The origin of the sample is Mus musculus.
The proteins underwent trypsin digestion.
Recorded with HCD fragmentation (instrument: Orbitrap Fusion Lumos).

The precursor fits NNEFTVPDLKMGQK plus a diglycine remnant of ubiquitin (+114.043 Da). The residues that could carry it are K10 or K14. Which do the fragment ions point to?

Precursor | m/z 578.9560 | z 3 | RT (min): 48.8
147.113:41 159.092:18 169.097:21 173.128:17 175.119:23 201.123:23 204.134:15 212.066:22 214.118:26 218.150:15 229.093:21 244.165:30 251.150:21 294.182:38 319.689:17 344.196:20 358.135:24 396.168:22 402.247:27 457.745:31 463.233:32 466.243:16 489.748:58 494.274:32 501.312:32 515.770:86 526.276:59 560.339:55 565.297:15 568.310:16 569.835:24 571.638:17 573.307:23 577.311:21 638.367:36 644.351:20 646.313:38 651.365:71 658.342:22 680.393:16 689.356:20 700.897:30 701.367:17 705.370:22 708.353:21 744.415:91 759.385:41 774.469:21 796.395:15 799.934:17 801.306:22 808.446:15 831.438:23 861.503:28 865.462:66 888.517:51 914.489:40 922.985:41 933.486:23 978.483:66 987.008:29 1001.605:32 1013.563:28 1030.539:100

The modification is located at K10, i.e. NNEFTVPDLK[GG]MGQK. K10 fits y1 at 147.113 and y4 at 463.233; the alternative, K14, fails to.

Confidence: 0.95
Ions assigned:
mz,ion
147.113,y1
463.233,y4
705.370,y5
933.486,y7
1030.539,y8
515.770,y8^2
689.356,y11^2
229.093,b2
358.135,b3
212.066,b2-NH3
568.310,internal PDLK[GG]